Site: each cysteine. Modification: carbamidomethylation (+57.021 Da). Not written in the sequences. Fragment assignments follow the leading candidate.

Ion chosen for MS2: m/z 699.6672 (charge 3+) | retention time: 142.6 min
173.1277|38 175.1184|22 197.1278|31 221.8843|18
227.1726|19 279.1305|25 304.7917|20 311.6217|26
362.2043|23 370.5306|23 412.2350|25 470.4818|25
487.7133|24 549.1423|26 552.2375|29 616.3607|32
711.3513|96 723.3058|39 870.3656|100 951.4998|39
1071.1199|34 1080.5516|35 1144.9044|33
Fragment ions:
ion	m/z
y1 +R	175.1184
y5	616.3607
y8 +SFT	951.4998
y9 +E	1080.5516
b5	552.2375
b7 +GN	723.3058
b8 +F	870.3656
Candidate: VHEADGNFFESFTALAWR, probability 0.90
Modifications: none
Formula: C97H133N25O28
Explained intensity: 38%
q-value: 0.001
From protein: BAIAP3 (MEDL_2765, A0A8S3PVJ2)
Species: Mytilus edulis
Precursor neutral mass: 2095.980 Da

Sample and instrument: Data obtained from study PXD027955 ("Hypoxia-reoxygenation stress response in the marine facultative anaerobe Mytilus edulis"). Sample from Mytilus edulis. Digestion of the proteins employed trypsin. Source instrument: Q Exactive.